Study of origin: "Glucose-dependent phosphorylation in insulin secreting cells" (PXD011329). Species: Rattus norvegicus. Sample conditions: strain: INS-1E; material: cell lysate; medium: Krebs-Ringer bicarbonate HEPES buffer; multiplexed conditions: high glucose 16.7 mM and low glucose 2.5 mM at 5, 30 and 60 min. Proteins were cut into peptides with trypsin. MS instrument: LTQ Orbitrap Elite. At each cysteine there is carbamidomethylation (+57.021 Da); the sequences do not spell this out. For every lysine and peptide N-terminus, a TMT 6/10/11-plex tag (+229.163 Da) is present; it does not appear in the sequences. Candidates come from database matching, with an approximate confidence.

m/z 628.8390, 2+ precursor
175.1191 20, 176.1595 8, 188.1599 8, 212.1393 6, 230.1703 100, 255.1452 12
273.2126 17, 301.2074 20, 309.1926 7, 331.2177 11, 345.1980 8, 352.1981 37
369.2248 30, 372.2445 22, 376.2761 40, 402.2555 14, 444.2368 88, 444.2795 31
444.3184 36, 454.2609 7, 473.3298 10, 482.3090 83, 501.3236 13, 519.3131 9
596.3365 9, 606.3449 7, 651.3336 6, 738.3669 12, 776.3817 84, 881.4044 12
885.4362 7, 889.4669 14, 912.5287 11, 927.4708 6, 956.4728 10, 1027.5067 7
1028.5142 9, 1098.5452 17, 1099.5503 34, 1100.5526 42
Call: AAFSCDK (99%)
Formula: C49[13C]8H91N11[15N]2O16S
Calculated mass: 1255.6637 Da
Error: -0.2 ppm
Matched intensity: 28%
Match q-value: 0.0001
Neutral mass: 1255.663 Da
Stretches of unproven order: C5-D6
Annotation:
175.1191 20 [?], 176.1595 8 [?], 188.1599 8 [?], 212.1393 6 [?], 230.1703 100 [tag ion], 255.1452 12 [?]
273.2126 17 [a1+], 301.2074 20 [b1+], 309.1926 7 [?], 331.2177 11 [?], 345.1980 8 [?], 352.1981 37 [?]
369.2248 30 [?], 372.2445 22 [b2+], 376.2761 40 [y1+], 402.2555 14 [?], 444.2368 88 [?], 444.2795 31 [?]
444.3184 36 [?], 454.2609 7 [?], 473.3298 10 [?], 482.3090 83 [?], 501.3236 13 [?], 519.3131 9 [b3+]
596.3365 9 [?], 606.3449 7 [b4+], 651.3336 6 [y3+], 738.3669 12 [y4+], 776.3817 84 [?], 881.4044 12 [b6+]
885.4362 7 [y5+], 889.4669 14 [?], 912.5287 11 [?], 927.4708 6 [?], 956.4728 10 [y6+], 1027.5067 7 [?]
1028.5142 9 [?], 1098.5452 17 [?], 1099.5503 34 [?], 1100.5526 42 [?]